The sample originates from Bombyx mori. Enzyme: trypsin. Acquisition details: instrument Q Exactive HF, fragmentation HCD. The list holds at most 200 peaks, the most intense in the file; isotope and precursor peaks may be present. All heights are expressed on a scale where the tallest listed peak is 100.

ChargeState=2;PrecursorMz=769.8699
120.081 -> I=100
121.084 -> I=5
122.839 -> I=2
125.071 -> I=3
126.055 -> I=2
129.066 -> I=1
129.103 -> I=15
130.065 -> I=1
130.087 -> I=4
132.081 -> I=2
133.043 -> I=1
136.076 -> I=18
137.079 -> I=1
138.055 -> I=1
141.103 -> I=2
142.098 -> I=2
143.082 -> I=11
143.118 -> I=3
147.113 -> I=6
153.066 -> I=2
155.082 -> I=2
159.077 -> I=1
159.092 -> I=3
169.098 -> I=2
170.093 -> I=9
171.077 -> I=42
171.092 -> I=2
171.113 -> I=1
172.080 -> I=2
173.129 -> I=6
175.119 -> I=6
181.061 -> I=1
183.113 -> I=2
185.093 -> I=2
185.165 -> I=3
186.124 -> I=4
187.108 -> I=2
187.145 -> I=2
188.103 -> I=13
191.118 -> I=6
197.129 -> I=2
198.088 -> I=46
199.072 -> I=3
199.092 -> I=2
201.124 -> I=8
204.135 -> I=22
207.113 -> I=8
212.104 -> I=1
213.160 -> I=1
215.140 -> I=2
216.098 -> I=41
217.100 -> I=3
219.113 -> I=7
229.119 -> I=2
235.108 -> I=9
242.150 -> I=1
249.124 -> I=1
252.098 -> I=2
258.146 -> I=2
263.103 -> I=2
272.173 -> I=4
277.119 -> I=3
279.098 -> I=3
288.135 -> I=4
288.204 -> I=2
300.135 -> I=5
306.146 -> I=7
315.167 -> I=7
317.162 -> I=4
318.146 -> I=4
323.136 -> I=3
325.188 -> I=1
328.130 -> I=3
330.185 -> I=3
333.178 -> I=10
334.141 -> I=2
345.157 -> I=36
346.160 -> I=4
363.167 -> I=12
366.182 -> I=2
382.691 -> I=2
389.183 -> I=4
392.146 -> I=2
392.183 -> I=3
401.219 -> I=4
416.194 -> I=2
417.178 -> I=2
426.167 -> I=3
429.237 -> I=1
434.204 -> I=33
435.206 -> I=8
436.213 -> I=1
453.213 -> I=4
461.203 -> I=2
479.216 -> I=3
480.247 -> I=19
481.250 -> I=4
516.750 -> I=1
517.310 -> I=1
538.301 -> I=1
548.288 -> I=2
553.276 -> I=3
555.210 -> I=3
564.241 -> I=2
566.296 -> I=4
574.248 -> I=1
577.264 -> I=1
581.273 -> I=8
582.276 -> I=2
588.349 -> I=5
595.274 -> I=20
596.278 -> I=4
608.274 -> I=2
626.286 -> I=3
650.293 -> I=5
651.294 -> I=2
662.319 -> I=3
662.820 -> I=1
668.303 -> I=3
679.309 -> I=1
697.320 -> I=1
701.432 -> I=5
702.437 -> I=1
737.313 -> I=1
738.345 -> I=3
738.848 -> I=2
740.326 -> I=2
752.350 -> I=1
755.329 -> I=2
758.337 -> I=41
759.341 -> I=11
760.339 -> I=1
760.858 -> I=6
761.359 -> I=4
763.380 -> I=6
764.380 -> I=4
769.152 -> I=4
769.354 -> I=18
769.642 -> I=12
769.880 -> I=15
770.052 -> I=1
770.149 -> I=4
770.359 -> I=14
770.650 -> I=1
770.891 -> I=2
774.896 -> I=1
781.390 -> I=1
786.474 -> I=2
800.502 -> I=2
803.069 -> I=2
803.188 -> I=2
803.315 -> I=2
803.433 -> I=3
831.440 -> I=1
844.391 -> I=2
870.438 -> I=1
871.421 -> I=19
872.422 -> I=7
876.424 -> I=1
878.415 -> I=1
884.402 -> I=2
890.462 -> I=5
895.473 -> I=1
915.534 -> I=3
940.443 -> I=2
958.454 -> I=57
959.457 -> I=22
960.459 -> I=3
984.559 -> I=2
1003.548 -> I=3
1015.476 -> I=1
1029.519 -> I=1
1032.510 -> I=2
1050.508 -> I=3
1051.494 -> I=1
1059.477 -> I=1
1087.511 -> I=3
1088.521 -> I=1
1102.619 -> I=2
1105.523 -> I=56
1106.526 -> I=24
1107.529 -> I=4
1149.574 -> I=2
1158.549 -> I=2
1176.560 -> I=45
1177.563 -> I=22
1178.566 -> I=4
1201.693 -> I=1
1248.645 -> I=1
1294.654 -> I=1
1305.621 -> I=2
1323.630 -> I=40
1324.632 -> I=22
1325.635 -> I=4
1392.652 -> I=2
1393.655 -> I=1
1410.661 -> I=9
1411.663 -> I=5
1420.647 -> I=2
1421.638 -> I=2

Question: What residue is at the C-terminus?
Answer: It is lysine (K).

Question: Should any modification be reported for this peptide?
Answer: The answer is yes: carbamidomethylation on the N-terminus.

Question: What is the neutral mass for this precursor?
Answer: In daltons, 1537.725, from (m/z − 1.00728) × 2.

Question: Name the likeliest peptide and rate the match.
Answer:
1) (cam)-ASFAFSIYDFEGK (0.85)

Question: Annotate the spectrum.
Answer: immonium F = 120.081; y8 = 958.454; y9 = 1105.523; b2-H2O = 198.088; y10 = 1176.560; b2 = 216.098; y6 = 758.337; y11 = 1323.630; b3-H2O = 345.157; b4 = 434.204; y9 isotope = 1106.526; y11 isotope = 1324.632; y2 = 204.135; y8 isotope = 959.457; y10 isotope = 1177.563; y5 = 595.274; y4 = 480.247; y7 = 871.421; immonium Y = 136.076; y1-H2O = 129.103; a2 = 188.103; b3 = 363.167; y6 isotope = 759.341; y3 = 333.178; y12 = 1410.661; int(SF) = 235.108; b4 isotope = 435.206; b5 = 581.273; int(SI) = 201.124; int(SF-CO) = 207.113; int(SFA) = 306.146; y3-H2O = 315.167; int(FA) = 219.113; y7 isotope = 872.422; int(FA-CO) = 191.118; parent-H2O++ = 760.858; int(SI-CO) = 173.129; y1 = 147.113; b7-H2O = 763.380; b6-H2O = 650.293; y12 isotope = 1411.663; immonium F isotope = 121.084; y11 2nd isotope = 1325.635; int(SFA-H2O) = 288.135; int(SFAF) = 453.213; y5 isotope = 596.278; y9 2nd isotope = 1107.529; y2-H2O = 186.124; parent-H2O++ isotope = 761.359; y10 2nd isotope = 1178.566; y1-NH3 = 130.087; b7-H2O isotope = 764.380; b3-H2O isotope = 346.160; y4 isotope = 481.250; int(YD) = 279.098; b6 = 668.303; int(FE) = 277.119; int(SIYD) = 479.216; y9-H2O = 1087.511; int(YDFE) = 555.210; y11++ = 662.319; a5 = 553.276; int(IYD) = 392.183; int(YDF) = 426.167; y8 2nd isotope = 960.459; b2 isotope = 217.100; y10-H2O = 1158.549; y8-H2O = 940.443; y2-NH3 = 187.108; y6-H2O = 740.326; int(DFE) = 392.146; b2-H2O isotope = 199.092; b4-H2O = 416.194; int(FEG) = 334.141; int(FAF) = 366.182; y12-H2O = 1392.652; b5 isotope = 582.276; int(DF) = 263.103; b6-H2O isotope = 651.294; int(SI-H2O) = 183.113; y11-H2O = 1305.621; int(FE-CO) = 249.124; y5-H2O = 577.264; immonium Y isotope = 137.079; y12-NH3++ = 697.320; y6 2nd isotope = 760.339; y11++ isotope = 662.820; b9 = 1059.477; b1 = 129.066; y12-H2O isotope = 1393.655; b4 2nd isotope = 436.213; b7 = 781.390; y9-H2O isotope = 1088.521